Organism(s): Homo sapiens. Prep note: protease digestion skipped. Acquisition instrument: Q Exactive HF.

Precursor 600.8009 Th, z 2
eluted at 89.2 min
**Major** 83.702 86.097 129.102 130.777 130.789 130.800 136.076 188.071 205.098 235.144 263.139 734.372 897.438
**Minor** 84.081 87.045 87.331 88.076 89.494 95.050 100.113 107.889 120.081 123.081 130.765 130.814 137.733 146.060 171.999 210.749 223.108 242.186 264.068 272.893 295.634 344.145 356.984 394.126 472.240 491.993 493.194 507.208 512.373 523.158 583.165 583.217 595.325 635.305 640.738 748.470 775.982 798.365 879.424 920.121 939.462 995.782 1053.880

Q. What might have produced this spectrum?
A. VYDDLKYVW
Confidence in the match: very high

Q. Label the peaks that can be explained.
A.
  205.098 y_1
  595.325 y_4
  263.139 b_2
  493.194 b_4
  734.372 b_6
  897.438 b_7
  879.424 b_7-H2O
  235.144 a_2
  344.145 int(DDL)
  394.126 int(YDD)
  472.240 int(DDLK)
  507.208 int(YDDL)
  84.081 immonium K-NH3
  86.097 immonium L/I
  136.076 immonium Y